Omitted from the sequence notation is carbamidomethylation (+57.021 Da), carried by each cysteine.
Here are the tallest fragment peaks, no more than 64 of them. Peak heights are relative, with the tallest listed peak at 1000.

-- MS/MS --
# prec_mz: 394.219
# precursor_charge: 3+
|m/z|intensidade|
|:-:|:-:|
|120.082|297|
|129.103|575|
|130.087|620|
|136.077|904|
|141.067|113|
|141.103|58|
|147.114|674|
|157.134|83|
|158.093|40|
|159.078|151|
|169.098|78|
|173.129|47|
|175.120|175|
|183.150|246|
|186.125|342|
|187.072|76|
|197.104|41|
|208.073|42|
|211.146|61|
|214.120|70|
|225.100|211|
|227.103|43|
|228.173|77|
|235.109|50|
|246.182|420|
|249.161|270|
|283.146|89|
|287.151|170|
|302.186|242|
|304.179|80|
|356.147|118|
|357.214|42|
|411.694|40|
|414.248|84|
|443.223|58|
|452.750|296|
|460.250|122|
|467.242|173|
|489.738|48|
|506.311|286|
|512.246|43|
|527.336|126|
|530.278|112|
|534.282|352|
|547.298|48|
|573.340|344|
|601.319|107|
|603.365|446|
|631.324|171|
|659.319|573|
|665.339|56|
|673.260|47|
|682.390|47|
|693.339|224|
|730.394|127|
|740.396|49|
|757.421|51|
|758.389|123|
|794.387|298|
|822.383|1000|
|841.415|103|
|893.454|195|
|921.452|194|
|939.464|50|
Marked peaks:
y1 147.114
y2 246.182
y5 601.319
y6 757.421
y7++ 452.750
y8++ 534.282
y1-H2O 129.103
y1-NH3 130.087
y2-H2O 228.173
y3-H2O 357.214
y6-NH3 740.396
a2 249.161
internal-PEE 356.147
internal-YFR 467.242
internal-RPEE 512.246
internal-FRPE 530.278
imm F 120.082
imm Y 136.077
What it could be:
  IYFRPEEVK (99%)
Formula: C56H85N13O15; Calculated monoisotopic mass: 1179.6288 Da; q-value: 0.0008; Order not fixed by the main ion series: P5-E7

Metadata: The biological source of the sample is Arabidopsis thaliana. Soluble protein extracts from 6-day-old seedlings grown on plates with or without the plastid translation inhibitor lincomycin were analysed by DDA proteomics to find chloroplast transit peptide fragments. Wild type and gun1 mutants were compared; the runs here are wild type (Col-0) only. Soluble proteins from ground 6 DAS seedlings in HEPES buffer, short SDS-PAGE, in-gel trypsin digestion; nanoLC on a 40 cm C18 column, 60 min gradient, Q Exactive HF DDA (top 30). The sample: strain: Col-0; genotype: wild type; material: seedlings (cotyledons); treatment: lincomycin; time: 6 days after sowing; extract: soluble protein fraction. The digest was prepared with trypsin.